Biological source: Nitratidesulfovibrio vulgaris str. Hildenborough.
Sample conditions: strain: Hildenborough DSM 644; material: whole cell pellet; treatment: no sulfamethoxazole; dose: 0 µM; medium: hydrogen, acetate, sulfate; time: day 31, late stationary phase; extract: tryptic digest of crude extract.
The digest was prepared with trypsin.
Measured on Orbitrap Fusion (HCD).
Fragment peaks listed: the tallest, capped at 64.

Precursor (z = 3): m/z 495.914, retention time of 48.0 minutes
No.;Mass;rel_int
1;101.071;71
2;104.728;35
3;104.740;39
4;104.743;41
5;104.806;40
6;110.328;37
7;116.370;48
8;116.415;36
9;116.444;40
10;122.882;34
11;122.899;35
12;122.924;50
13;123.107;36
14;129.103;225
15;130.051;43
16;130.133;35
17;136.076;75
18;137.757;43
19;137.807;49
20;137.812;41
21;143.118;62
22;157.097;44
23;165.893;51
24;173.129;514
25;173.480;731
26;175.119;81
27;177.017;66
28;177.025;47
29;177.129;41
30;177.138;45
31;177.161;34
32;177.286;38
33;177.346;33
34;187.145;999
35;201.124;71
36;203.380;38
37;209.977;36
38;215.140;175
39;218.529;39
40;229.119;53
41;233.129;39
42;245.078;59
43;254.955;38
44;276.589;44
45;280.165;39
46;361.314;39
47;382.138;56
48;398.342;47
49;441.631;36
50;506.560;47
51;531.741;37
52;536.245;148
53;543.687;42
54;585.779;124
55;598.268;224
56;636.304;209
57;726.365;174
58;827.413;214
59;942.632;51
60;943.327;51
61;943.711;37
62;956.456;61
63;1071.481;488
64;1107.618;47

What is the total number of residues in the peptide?
Length: 12 residues.

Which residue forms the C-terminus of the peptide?
That is arginine (R).

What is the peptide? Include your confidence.
TLTVDETKEMYR
Assignment confidence: very strong

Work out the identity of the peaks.
y1 +R (175.119), y4 +EMY (598.268), y5 +K (726.365), y6 +T (827.413), y7 +E (956.456), y8 +D (1071.481), y8²⁺ (536.245), y9²⁺ +V (585.779), y10²⁺ +T (636.304), b2 +TL (215.140), a2 (187.145), internal TV-CO (173.129), internal TV (201.124), internal DE (245.078), imm(Y) (136.076)